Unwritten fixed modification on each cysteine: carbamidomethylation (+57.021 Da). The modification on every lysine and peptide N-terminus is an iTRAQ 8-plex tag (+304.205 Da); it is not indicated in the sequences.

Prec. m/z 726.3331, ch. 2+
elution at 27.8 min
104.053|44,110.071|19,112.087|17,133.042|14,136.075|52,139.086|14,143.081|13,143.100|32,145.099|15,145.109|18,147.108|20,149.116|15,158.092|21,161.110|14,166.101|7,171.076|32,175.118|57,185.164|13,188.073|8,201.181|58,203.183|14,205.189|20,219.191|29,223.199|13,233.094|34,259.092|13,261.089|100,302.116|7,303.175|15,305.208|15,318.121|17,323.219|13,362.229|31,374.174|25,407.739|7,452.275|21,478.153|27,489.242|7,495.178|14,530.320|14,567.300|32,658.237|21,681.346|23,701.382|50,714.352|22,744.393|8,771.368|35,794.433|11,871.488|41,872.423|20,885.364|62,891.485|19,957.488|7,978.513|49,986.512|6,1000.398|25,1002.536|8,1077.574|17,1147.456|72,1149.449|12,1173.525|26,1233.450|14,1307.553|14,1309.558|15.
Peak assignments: y1 175.118 | y3 495.178 | y4 658.237 | y6 885.364 | y7 1000.398 | b1 452.275 | b2 567.300 | b3 681.346 | b4 794.433 | b5 957.488 | y1-NH3 158.092 | y2-NH3 318.121 | y3-NH3 478.153 | imm. R-NH3 112.087 | imm. C(cam) 133.042 | imm. Y 136.075 | tag ion 305.208
Candidate: FDNLYCCR
Assignment confidence: 0.90
Elemental formula: C55[13C]7H94N17[15N]O18S2; Calculated mass: 1450.6640 Da; Precursor error: -8.5 ppm; Backbone bonds with an ion: 6 of 7; Precursor neutral mass: 1450.652 Da

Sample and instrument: Proteolytic enzyme: trypsin. Mass spectrometer used: Q Exactive.